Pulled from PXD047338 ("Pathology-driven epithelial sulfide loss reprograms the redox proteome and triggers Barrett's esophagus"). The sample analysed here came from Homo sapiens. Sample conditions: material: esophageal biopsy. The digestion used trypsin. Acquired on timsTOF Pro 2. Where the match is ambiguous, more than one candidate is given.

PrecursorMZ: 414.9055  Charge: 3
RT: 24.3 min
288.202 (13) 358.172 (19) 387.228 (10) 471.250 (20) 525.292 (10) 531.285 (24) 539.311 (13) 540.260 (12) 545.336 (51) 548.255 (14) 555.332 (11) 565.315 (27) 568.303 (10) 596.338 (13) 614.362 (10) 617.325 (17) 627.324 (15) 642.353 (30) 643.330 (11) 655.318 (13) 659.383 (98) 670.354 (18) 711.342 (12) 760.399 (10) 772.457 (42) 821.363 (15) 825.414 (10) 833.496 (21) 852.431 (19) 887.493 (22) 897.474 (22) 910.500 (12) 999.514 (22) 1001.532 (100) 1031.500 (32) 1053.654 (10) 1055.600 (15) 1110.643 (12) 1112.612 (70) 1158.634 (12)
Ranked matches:
1. LKNDLNELRK [secure, 99%]
Mods: none; Monoisotopic mass: 1241.7092 Da; Mass error: -11.7 ppm; Cleavages seen: 6 of 9; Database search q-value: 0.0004; Source protein: Unconventional myosin-Vb (MYO5B, Q9ULV0); Order not fixed by the main ion series: E7-K10
Marked peaks:
- int(KND), 358.172
- b4, 471.250
- y4, 545.336
- y9^2+, 565.315
- y5-17, 642.353
- y5, 659.383
- y6, 772.457
- y7, 887.493
- y8, 1001.532
- y9-17, 1112.612